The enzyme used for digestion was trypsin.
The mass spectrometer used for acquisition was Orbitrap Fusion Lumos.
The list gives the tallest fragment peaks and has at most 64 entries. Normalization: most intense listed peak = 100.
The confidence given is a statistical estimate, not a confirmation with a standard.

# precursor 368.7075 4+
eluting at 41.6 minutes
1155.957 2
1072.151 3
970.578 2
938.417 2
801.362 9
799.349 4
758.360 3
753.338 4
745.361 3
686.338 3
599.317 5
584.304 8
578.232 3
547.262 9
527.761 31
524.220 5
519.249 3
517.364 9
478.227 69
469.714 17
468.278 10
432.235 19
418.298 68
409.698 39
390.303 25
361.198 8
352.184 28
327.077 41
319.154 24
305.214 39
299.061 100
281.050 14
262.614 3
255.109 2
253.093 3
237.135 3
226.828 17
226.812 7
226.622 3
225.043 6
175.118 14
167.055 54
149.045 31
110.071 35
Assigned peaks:
110.071 → imm(H)
175.118 → y1
237.135 → VH internal
253.093 → HD internal
305.214 → intact tag
319.154 → y7(3+)
352.184 → y5(2+)
361.198 → y2
390.303 → a1
409.698 → y6(2+)
418.298 → b1
432.235 → y3
469.714 → y7-17(2+)
478.227 → y7(2+)
517.364 → b2
519.249 → y8-17(2+)
524.220 → HDRD internal
527.761 → y8(2+)
547.262 → y4
686.338 → y5-17
801.362 → y6-17
938.417 → y7-17
Peptide call: [+304.2071]-LVHDRDAWR
ID confidence: 99%
Modified residues: a TMTpro tag on the N-terminus
Monoisotopic mass: 1470.8016 Da
Mass error: -0.5 ppm
Matched intensity: 59%
Backbone bonds with an ion: 8 of 8
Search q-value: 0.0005